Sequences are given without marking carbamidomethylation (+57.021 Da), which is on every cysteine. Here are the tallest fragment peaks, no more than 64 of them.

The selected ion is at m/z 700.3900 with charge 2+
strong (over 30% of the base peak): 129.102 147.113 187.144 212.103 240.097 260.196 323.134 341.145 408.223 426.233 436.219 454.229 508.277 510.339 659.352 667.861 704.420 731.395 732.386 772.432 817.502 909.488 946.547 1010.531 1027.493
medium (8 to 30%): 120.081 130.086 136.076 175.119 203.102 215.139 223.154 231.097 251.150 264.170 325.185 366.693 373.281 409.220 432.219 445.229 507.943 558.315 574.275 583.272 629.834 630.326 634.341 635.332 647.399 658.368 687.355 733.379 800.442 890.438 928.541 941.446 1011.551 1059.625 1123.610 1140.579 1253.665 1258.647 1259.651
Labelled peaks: 147.113: y1; 260.196: y2; 373.281: y3; 510.339: y4; 647.399: y5; 704.420: y6; 817.502: y7; 946.547: y8; 1059.625: y9; 240.097: b2; 341.145: b3; 454.229: b4; 583.272: b5; 890.438: b8; 1027.493: b9; 1140.579: b10; 1253.665: b11; 129.102: y1-H2O; 130.086: y1-NH3; 928.541: y8-H2O; 323.134: b3-H2O; 436.219: b4-H2O; 212.103: a2; 426.233: a4; 187.144: internal TI-CO; 215.139: internal TI; 223.154: internal HI-CO; 251.150: internal HI; 445.229: internal LGHH
Call: [Gln->pyro-Glu]-QQTIELGHHILK, probability 0.90
Theoretical neutral mass: 1398.7619 Da | Error: +2.5 ppm | Matched intensity: 54% | Organism: Homo sapiens | Residues the ladder does not order: Q1-Q2

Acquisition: The sample derives from Homo sapiens. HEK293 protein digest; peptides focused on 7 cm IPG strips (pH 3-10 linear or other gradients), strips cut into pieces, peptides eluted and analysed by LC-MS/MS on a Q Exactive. The sample: run type: fraction series; strain: HEK293; material: cells; dose: 250 µg peptide; fraction: 06. Digestion enzyme: trypsin. Ions fragmented via HCD.